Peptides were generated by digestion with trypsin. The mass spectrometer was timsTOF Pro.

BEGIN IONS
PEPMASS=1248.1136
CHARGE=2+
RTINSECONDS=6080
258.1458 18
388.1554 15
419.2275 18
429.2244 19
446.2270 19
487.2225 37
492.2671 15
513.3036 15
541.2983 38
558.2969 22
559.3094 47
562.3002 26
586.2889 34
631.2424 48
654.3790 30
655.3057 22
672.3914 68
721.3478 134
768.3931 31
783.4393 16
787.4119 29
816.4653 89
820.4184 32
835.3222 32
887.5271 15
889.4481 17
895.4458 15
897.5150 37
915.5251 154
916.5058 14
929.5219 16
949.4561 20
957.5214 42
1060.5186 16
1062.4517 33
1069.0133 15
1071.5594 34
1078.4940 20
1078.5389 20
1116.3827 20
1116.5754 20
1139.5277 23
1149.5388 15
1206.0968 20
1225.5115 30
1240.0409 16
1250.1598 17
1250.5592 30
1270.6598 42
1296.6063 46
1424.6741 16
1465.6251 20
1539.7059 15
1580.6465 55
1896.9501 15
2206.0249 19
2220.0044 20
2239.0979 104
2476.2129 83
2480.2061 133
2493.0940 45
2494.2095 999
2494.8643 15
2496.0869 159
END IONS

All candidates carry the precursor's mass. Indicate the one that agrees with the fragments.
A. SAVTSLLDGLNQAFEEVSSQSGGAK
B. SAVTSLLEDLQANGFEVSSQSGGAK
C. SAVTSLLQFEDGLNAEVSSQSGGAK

A
For the b and y ions, the match counts are 16 for A, 9 for B and 9 for C.

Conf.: 99%
Explained peaks: b3 258.1458; y5 419.2275; b5 446.2270; b6-H2O 541.2983; b6 559.3094; b7-H2O 654.3790; b7 672.3914; y8 721.3478; b8 787.4119; y9 820.4184; y10 949.4561; b10 957.5214; y21-NH3++ 1060.5186; y21++ 1069.0133; b11 1071.5594; y11 1078.4940; b13 1270.6598; y13 1296.6063; y14 1424.6741